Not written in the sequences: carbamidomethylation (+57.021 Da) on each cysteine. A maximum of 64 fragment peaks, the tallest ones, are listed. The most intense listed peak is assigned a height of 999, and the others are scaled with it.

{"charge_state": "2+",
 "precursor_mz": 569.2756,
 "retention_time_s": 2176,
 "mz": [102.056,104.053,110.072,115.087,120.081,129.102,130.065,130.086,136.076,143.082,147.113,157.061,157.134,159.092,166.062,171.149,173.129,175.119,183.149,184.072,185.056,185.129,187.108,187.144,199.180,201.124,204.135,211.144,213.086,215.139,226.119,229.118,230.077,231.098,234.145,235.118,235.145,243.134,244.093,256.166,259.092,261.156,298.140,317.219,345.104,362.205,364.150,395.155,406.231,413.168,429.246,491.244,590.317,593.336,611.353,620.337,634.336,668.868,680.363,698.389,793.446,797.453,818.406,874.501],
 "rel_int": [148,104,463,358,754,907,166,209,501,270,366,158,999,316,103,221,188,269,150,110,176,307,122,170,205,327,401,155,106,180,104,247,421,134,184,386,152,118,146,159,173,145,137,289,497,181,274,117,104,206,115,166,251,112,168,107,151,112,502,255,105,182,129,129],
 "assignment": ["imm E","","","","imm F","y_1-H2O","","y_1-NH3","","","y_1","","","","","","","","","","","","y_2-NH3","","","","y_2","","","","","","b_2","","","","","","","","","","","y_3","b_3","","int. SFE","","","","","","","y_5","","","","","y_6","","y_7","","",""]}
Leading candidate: NN[+0.9840]DISFEIGK - 0.60 or N[+0.9840]NDISFEIGK - 0.40
Protein's organism: Saccharomyces cerevisiae

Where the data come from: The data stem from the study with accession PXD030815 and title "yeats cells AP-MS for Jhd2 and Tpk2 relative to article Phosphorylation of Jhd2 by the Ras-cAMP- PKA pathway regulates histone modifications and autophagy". Sample species: Saccharomyces cerevisiae. The sample: material: affinity-purified protein complexes from cell lysate; medium: YPD rich medium; time: grown to OD600 1.0; extract: anti-FLAG or IgG bead affinity purification, on-bead trypsin digest. Enzyme: trypsin. Mass spectrometer Q Exactive HF, fragmentation HCD.